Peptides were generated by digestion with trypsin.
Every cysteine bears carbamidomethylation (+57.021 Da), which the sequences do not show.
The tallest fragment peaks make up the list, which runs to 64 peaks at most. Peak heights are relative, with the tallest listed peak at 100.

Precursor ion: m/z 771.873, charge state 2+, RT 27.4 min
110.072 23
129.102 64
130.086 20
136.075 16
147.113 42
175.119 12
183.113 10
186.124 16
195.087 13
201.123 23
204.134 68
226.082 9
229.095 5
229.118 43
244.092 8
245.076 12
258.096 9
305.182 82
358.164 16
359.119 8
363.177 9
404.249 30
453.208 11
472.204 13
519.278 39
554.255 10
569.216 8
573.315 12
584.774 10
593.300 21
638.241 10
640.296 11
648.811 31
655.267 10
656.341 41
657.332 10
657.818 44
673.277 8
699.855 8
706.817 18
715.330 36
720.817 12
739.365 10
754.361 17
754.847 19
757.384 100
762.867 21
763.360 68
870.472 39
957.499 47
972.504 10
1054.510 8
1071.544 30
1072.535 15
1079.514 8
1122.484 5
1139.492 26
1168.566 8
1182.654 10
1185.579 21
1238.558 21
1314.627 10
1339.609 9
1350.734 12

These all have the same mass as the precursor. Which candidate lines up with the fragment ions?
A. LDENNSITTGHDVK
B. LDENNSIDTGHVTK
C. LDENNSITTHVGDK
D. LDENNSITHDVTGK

The answer is D.

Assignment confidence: 0.99
Interpreted peaks: 147.113: y1+, 204.134: y2+, 305.182: y3+, 404.249: y4+, 519.278: y5+, 656.341: y6+, 757.384: y7+, 870.472: y8+, 957.499: y9+, 1071.544: y10+, 1185.579: y11+, 593.300: y11++, 1314.627: y12+, 657.818: y12++, 715.330: y13++, 229.118: b2+, 358.164: b3+, 472.204: b4+, 673.277: b6+, 1139.492: b10+, 1238.558: b11+, 1339.609: b12+, 129.102: y1-H2O+, 130.086: y1-NH3+, 186.124: y2-H2O+, 739.365: y7-H2O+, 1054.510: y10-NH3+, 1168.566: y11-NH3+, 648.811: y12-H2O++, 706.817: y13-NH3++, 569.216: b5-NH3+, 655.267: b6-H2O+, 201.123: a2+, 762.867: prec-H2O++, 763.360: prec-NH3++, 226.082: int EN-H2O, 229.095: int NN, 244.092: int EN, 245.076: int DE, 359.119: int DEN, 453.208: int THDV, 110.072: imm. H